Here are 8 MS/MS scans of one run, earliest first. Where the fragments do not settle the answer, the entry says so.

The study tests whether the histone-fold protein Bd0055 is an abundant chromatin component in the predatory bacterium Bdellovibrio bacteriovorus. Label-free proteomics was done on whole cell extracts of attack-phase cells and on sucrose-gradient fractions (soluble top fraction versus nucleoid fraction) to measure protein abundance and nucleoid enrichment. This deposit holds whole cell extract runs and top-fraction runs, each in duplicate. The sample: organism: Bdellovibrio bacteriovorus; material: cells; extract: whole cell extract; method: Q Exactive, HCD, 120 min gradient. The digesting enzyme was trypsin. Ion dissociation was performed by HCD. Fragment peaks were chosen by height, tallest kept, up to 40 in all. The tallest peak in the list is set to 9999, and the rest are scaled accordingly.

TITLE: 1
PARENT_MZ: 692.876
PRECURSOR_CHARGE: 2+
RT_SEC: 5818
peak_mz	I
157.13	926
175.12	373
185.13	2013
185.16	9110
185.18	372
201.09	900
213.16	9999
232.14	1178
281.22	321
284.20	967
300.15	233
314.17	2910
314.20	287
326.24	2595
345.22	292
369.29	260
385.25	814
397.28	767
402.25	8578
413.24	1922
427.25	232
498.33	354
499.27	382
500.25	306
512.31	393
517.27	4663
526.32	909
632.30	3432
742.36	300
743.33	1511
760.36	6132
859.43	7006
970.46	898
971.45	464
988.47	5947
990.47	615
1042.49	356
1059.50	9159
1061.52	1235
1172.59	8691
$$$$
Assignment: IVLAEVQDN(+0.98)GIGR
Chance of being right: 99%
Chemical formula: C59H101N17O21
Intensity explained: 94%
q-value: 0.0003
Peak identities:
175.12 y1
232.14 y2
345.22 y3
402.25 y4
517.27 y5
632.30 y6
760.36 y7
859.43 y8
988.47 y9
1059.50 y10
1172.59 y11
213.16 b2
326.24 b3
397.28 b4
526.32 b5
500.25 y5-17
743.33 y7-17
970.46 y9-18
185.16 a2
369.29 a4
157.13 int. LA-28
185.13 int. LA
201.09 int. AE
284.20 int. VLA
300.15 int. AEV
314.17 int. LAE
413.24 int. VLAE

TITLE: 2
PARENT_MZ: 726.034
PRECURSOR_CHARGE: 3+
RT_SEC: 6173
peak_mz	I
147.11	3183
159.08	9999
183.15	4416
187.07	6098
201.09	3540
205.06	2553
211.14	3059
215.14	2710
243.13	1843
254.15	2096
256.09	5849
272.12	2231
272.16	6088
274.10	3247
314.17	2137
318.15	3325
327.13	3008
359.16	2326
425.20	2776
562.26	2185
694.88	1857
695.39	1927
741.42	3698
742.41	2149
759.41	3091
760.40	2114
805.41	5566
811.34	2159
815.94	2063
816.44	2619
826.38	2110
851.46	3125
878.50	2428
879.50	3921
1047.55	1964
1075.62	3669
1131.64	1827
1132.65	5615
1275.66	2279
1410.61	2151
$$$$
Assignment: DASAEAIEIDLNKPM(+15.99)AETLK selected as M+1
Chance of being right: 99%
Chemical formula: C92H155N23O35S
Intensity explained: 59%
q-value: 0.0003
Protein: Fumarate hydratase class I (fumB, Q6ML67)
Organism: Bdellovibrio bacteriovorus
Peak identities:
147.11 y1
805.41 y7
1047.55 y9
1275.66 y11
694.88 y12^2+
759.41 y13^2+
815.94 y14^2+
851.46 y15^2+
187.07 b2
274.10 b3
272.16 y5-18^2+
256.09 b3-18
327.13 b4-18
159.08 a2
201.09 int. AE
215.14 int. TL
243.13 int. IE
272.12 int. AEA
314.17 int. EAI
359.16 int. ASAE
695.39 y12^2+ iso1
816.44 y14^2+ iso1

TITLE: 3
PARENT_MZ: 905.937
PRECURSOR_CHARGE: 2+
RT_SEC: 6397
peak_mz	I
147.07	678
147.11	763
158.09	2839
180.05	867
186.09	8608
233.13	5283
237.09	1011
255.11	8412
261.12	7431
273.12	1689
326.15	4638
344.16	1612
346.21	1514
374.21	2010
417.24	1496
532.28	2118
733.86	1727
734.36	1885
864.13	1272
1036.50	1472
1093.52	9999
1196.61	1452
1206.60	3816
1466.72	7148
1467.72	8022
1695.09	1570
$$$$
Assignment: NASAPYIGFEEVDAAQK selected as M+1
Chance of being right: 99%
Chemical formula: C80H120N20O28
Intensity explained: 92%
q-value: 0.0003
Protein: Cell wall surface anchor family protein (Bd3266, Q6MIA1)
Organism: Bdellovibrio bacteriovorus
Peak identities:
147.11 y1
346.21 y3
417.24 y4
532.28 y5
1036.50 y9
1093.52 y10
1206.60 y11
1466.72 y13
733.86 y13^2+
186.09 b2
273.12 b3
344.16 b4
255.11 b3-18
326.15 b4-18
158.09 a2
233.13 int. PY-28
261.12 int. PY
374.21 int. PYI
734.36 y13^2+ iso1
1467.72 y13 iso1

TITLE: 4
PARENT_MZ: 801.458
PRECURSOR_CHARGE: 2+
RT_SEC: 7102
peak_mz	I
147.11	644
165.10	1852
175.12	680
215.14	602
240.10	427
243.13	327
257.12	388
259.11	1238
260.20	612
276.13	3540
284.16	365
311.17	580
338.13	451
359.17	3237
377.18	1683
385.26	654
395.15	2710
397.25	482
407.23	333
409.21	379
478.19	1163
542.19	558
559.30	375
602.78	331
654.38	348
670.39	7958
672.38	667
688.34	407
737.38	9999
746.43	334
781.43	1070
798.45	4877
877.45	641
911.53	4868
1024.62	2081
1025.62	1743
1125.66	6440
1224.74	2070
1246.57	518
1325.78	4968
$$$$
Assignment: FQTVTLLQPTSPLR selected as M+1
Chance of being right: 99%
Chemical formula: C73H121N19O21
Intensity explained: 62%
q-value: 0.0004
Protein: Probable acylneuraminate cytidylyltransferase (neuA, Q6MME8)
Organism: Bdellovibrio bacteriovorus
Peak identities:
175.12 y1
385.26 y3
670.39 y6
798.45 y7
911.53 y8
1024.62 y9
1125.66 y10
1224.74 y11
1325.78 y12
276.13 b2
377.18 b3
259.11 b2-17
359.17 b3-18
215.14 int. TL

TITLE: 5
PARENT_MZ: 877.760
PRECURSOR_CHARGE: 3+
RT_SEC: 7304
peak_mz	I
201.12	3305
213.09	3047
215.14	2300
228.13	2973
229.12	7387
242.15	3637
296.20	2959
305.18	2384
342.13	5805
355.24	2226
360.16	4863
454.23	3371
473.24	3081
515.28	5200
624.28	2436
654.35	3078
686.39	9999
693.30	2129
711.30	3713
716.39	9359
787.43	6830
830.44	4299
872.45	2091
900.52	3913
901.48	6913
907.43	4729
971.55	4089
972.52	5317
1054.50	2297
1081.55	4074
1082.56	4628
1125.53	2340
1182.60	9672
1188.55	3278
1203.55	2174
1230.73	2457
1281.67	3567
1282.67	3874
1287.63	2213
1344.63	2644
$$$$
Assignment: AGVLGGEMMAQGTPDELAANPNSLTGK selected as M+2
Chance of being right: 90%
Chemical formula: C109H181N31O40S2
Intensity explained: 26%
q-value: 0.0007
Protein: UvrABC system protein A (B9G79_07030, A0A1Z3N784)
Organism: Bdellovibrio bacteriovorus
Peak identities:
305.18 y3
716.39 y7
830.44 y8
901.48 y9
972.52 y10
228.13 b3
1203.55 b13
201.12 y4-17^2+
342.13 int. PDE

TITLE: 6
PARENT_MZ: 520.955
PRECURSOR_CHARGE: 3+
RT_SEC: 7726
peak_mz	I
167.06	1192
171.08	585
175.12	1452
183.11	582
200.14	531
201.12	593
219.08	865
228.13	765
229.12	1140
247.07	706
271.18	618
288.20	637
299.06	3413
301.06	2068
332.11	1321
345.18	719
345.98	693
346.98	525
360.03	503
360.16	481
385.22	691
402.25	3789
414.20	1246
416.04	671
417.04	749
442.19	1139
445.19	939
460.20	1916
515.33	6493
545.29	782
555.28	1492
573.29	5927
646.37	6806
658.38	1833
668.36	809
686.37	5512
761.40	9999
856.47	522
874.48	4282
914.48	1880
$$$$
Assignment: KSEDLILDMLNIR selected as M+1
Chance of being right: 99%
Chemical formula: C67H118N18O22S
Intensity explained: 84%
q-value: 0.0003
Peak identities:
175.12 y1
288.20 y2
402.25 y3
515.33 y4
646.37 y5
761.40 y6
874.48 y7
345.18 b3
460.20 b4
573.29 b5
686.37 b6
914.48 b8
271.18 y2-17
385.22 y3-17
856.47 y7-18
442.19 b4-18
555.28 b5-18
668.36 b6-18
545.29 a5
658.38 a6
200.14 int. LN-28
201.12 int. DL-28
219.08 int. DM-28
228.13 int. LN
229.12 int. DL
247.07 int. DM
332.11 int. SED
360.16 int. LDM
445.19 int. SEDL

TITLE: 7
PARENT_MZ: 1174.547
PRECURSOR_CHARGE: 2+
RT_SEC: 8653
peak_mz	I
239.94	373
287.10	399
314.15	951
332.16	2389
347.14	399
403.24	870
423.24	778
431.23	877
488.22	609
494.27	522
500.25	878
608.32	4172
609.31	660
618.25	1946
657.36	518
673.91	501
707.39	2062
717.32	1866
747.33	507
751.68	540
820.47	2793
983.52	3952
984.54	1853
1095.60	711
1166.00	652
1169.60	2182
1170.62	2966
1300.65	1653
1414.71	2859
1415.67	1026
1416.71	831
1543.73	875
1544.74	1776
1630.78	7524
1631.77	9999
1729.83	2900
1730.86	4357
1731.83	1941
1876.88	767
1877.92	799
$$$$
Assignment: GGGDPSFVSENMWYLVNAFTR selected as M+1
Chance of being right: 99%
Chemical formula: C106H151N27O32S
Intensity explained: 72%
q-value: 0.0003
Peak identities:
423.24 y3
494.27 y4
608.32 y5
707.39 y6
820.47 y7
983.52 y8
1169.60 y9
1300.65 y10
1414.71 y11
1543.73 y12
1630.78 y13
1729.83 y14
1876.88 y15
287.10 b4
618.25 b7
717.32 b8
314.15 int. PSF-18
332.16 int. PSF
431.23 int. PSFV
1544.74 y12 iso1
1631.77 y13 iso1

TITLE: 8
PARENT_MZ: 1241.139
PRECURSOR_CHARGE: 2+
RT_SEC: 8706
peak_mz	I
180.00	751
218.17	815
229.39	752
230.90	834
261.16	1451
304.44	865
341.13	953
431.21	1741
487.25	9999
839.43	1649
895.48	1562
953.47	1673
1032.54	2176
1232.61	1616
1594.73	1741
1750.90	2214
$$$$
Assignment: TTLDWLGDVVSNLLDTHIPEGGK selected as M+1
Chance of being right: 60%
Peak identities:
261.16 y3
487.25 y5
953.47 y9
1750.90 y17
431.21 b4